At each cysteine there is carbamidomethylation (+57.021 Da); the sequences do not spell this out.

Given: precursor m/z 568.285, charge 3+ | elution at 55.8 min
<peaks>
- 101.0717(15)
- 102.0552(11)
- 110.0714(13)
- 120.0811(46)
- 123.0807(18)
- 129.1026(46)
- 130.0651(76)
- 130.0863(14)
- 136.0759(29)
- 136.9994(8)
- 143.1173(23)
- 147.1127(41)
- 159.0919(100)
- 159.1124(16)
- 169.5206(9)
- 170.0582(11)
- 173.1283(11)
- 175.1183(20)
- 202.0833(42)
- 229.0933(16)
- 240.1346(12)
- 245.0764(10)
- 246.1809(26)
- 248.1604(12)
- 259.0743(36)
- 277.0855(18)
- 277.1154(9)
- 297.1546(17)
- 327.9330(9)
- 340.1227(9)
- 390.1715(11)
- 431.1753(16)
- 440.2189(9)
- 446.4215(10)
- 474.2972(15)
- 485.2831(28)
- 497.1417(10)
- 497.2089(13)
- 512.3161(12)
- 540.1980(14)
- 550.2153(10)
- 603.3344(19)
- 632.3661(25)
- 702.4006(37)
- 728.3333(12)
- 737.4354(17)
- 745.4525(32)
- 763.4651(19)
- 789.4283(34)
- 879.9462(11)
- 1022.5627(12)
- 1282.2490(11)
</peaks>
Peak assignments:
101.07 imm Q
102.06 imm E
129.10 y1-H2O
130.09 y1-NH3
147.11 y1
159.09 imm W
229.09 b2
246.18 y2
340.12 b3-NH3
431.18 internal SVED
474.30 y4
497.21 b5-H2O
603.33 y5
702.40 y6
728.33 b7
789.43 y7
ID: NNQGTVNWSVEDIVK
ID confidence: high, 99%
PTMs: none; Calculated mass: 1701.8322 Da; Matched intensity: 39%; Cleavages seen: 8 of 14; Protein match: Importin subunit alpha-1 (Kpna2, P52293); Taxon: Mus musculus; Neutral mass: 1701.833 Da

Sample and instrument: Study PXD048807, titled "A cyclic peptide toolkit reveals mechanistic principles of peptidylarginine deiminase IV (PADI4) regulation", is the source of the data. Sample organism: Mus musculus. enzyme=trypsin. For these measurements the instrument was Q Exactive and fragmentation was done by HCD.